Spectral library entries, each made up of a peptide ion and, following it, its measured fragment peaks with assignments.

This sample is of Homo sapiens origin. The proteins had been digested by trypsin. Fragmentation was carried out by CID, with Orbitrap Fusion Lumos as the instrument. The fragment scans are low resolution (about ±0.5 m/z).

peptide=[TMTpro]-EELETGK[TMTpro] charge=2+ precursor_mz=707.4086
1258.64,100|1253.66,87|1259.65,74|698.46,47 <parent-H2O++>
451.32,40 <y_1>|576.33,34|1252.70,34|689.31,34
864.40,33|963.49,33 <b_6>|1257.63,30|550.37,28
1255.69,28|1254.67,27|376.26,24|690.44,21
665.41,20|505.29,19|1184.61,17|404.31,16
609.33,16 <y_3>|805.41,16 <b_4>|983.10,15|850.42,15
1109.57,15|749.39,15|563.36,14 <b_2>|980.53,14 <y_6>
851.50,14|434.18,14 <b_1>|923.97,13|564.39,13
676.46,13 <b_3>|1010.52,13|632.41,13|489.28,12
618.43,12|508.38,12 <y_2>|405.25,12|635.39,12
476.35,11|738.43,10 <y_4>|674.65,10|590.24,10
906.41,9 <b_5>|779.44,9|1256.71,8|692.45,8
1181.55,8|533.34,8|650.38,8|1260.69,8
685.36,8|881.45,8|377.13,7|305.13,7
418.31,7|230.14,7|348.28,7|535.34,6 <a_2>
1022.44,6|594.34,6|392.18,6|893.36,6
Match confidence: very high

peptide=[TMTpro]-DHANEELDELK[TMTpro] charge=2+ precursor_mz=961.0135
952.15,100 <parent-H2O++>|943.48,87|1501.72,51 <y_10>|1228.55,44 <b_8>
921.39,41 <y_5>|693.47,39 <y_3>|928.30,29|735.35,29
942.80,27|420.27,27 <b_1>|1765.95,26|451.35,25 <y_1>
1470.67,25 <b_10>|912.08,25|944.40,24|1357.65,22 <b_9>
1760.82,19|1212.57,19|564.44,19 <y_2>|1766.85,18
922.31,17 <y_5 iso1>|808.46,17 <y_4>|945.51,16|929.66,16
1364.68,16 <y_9>|925.39,15|932.37,15|871.40,15 <b_5>
1713.74,15|910.60,15|949.04,14|939.51,14
1012.45,14|915.58,14|916.49,14|933.60,14
803.23,14|1502.81,13 <y_10 iso1>|1211.52,13 <b_8-NH3>|896.91,12
1050.59,12 <y_6>|1000.48,12 <b_6>|1471.69,12 <b_10 iso1>|1761.88,12
881.41,11|824.47,11|931.46,11|1113.49,11 <b_7>
1229.55,11 <b_8 iso1>|920.09,11|1099.41,11|694.61,11 <y_3 iso1>
1762.85,11|1293.68,11 <y_8>|917.41,11|934.51,11
869.68,11|1011.42,11|941.58,11|888.47,11
1098.45,11|557.22,10 <b_2>|889.52,10|628.35,10 <b_3>
Match confidence: very high

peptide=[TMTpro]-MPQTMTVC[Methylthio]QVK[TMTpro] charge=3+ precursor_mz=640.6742
735.52,100 <b_10++>|451.38,63 <y_1>|538.43,47 <b_7-H2O++>|827.41,12 <y_4>
550.38,12 <y_2>|547.28,12 <b_7++>|621.93,10 <b_8++>|488.88,9 <b_6-H2O++>
685.90,8|452.29,7 <y_1 iso1>|678.46,4 <y_3>|1093.51,4 <b_7>
547.92,4|450.43,4|497.88,4 <b_6++>|721.53,3
828.38,3 <y_4 iso1>|893.44,3 <b_5>|436.33,3 <b_1>|628.83,2
414.35,2 <y_4++>|726.53,2|810.41,2|551.37,2 <y_2 iso1>
734.81,2|994.50,2 <b_6>|377.15,2|537.71,2
676.90,1|661.40,1|1094.48,1 <b_7 iso1>|549.37,1
278.10,1|631.89,1|976.44,1|438.26,1
1242.49,1|463.80,1
Match confidence: very high

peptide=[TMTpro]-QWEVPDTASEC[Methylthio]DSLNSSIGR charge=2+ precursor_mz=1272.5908
1697.60,100 <y_16>|847.43,70 <b_4>|748.38,43 <b_3>|1485.60,37 <y_14>
1698.62,34 <y_16 iso1>|1059.51,29 <b_6>|833.41,26 <y_8>|1711.67,21 <b_12>
1796.68,18 <y_17>|1486.62,13 <y_14 iso1>|848.34,12 <b_4 iso1>|619.38,11 <b_2>
433.31,11 <b_1>|846.56,9|1240.15,9|749.31,9 <b_3 iso1>
734.31,8 <y_14-H2O++>|1254.49,7|1313.44,7 <y_12>|1223.54,7
733.37,7|834.36,6 <y_8 iso1>|819.33,6|1797.68,6 <y_17 iso1>
1925.71,6 <y_18>|1226.51,5 <y_11>|1680.65,5 <y_16-NH3>|1255.31,5
1097.43,5 <y_10>|1297.62,5|1231.53,5 <b_8>|1208.39,5 <y_11-H2O>
1679.66,4 <y_16-H2O>|1600.68,4 <y_15>|1712.62,4 <b_12 iso1>|1058.50,4
1060.41,4 <b_6 iso1>|591.37,4 <a_2>|1230.03,4|1160.96,4
1318.71,3 <b_9>|1263.39,3|1228.63,3|1244.39,3
1252.90,3|1468.75,3|1174.52,3|1453.24,3
1699.71,3|1239.18,3|1429.42,3|1298.56,3
1384.48,3 <y_13>|1232.63,3 <b_8 iso1>|792.33,3|1907.76,3 <y_18-H2O>
519.30,3 <y_5>|1181.56,3|948.49,3 <y_9>|891.43,3
1611.84,3|1466.75,3|830.45,3 <b_4-NH3>|1251.83,3
Match confidence: very high

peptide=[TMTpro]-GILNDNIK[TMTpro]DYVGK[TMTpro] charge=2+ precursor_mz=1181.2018
1544.88,100 <y_8>|1591.89,85 <b_9>|817.45,62 <b_5>|770.48,56 <y_4>
1592.80,47 <b_9 iso1>|1317.77,43 <y_6>|1854.02,41 <b_11>|1079.96,39
508.38,35 <y_2>|1172.56,30|1476.86,27 <b_8>|1044.62,27 <b_7>
1754.97,26 <b_10>|771.35,26 <y_4 iso1>|1163.38,24|1545.86,22 <y_8 iso1>
1029.10,21|885.38,19 <y_5>|1391.07,18|1774.01,17 <y_10>
1431.86,16|1064.86,16|1911.09,15 <b_12>|818.39,15 <b_5 iso1>
878.23,15|1854.97,15 <b_11 iso1>|1887.05,15 <y_11>|1756.90,15 <y_10-NH3>
1430.86,14 <y_7>|661.49,14|1660.05,14 <y_9>|1066.71,14
588.37,12 <b_3>|451.32,12 <y_1>|1485.83,11|635.44,11
1344.10,10|1708.76,10|772.83,10|927.55,10 <b_11++>
931.47,10 <b_6>|886.51,10 <y_5 iso1>|1045.81,9 <b_7 iso1>|551.23,9
607.32,9 <y_3>|1037.62,9|1826.03,9 <a_11>|1755.90,9 <b_10 iso1>
1391.83,9|1158.33,8|887.56,8|1707.88,8
941.86,8|1354.20,8|967.40,8|1299.62,8
1057.39,8|1058.22,7|775.28,7|1574.78,7 <b_9-NH3>
943.76,7|1619.99,7|1477.88,7 <b_8 iso1>|796.46,6 <b_9++>
Match confidence: very high